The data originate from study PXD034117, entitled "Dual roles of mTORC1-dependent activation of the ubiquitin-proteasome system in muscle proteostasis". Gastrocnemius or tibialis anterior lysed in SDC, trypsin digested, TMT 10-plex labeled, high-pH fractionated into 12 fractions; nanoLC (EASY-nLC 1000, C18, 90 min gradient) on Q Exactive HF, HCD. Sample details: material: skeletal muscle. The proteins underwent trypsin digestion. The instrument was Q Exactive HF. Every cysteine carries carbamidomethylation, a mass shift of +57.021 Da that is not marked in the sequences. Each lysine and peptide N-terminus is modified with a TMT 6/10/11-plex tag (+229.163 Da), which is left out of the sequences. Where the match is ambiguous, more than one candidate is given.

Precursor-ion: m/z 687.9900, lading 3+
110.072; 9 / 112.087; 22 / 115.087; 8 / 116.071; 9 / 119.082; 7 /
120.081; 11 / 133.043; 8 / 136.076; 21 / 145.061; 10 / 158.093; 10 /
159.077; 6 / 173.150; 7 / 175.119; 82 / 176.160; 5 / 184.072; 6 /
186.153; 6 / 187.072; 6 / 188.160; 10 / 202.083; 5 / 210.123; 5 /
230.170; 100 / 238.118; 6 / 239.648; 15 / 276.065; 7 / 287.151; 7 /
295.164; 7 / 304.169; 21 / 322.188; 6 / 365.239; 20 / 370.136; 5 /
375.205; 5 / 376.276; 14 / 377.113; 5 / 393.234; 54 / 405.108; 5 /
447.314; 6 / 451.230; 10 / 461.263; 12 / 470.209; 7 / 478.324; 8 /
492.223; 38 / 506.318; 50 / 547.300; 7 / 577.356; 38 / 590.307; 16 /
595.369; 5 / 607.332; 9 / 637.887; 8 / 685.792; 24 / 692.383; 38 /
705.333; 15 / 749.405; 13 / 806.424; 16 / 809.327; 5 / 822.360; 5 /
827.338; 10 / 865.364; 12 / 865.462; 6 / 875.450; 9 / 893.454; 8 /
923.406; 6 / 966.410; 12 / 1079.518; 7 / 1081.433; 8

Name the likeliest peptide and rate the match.
YLADGGSADTCDEFRR
Match confidence: 99%
Close rivals: none close

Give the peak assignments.
whole tag at 230.17, y1 at 175.12, b1 at 393.23, b2 at 506.32, b4 at 692.38, y7²⁺ at 492.22, b3 at 577.36, y12²⁺ at 685.79, immonium R-NH3 at 112.09, immonium Y at 136.08, y4²⁺ at 304.17, a1 at 365.24, b6 at 806.42, y4-NH3 at 590.31, y5-NH3 at 705.33, y3²⁺ at 239.65, b5 at 749.41, y3-NH3 at 461.26, y7-NH3 at 966.41, y6-NH3 at 865.36, immonium F at 120.08, internal GS at 145.06, y1-NH3 at 158.09, b7-H2O at 875.45, y4 at 607.33, immonium C(cam) at 133.04, a2 at 478.32, b7 at 893.45, y8-NH3 at 1081.43, b9 at 1079.52, y4-H2O²⁺ at 295.16, internal CD at 276.07, internal AD at 187.07, a7 at 865.46, internal GGS-H2O at 184.07, internal SA at 159.08, internal DTC at 377.11, internal GGS at 202.08, internal CDE at 405.11

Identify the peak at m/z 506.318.
That peak, m/z 506.318, is b2: the first 2 residues (YL), charge 1+.

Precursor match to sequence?
The deviation from the calculated m/z of 687.9881 is +2.8 ppm.

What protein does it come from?
Ankyrin repeat domain-containing protein 2 (Ankrd2, Q9WV06), residues 136 to 151.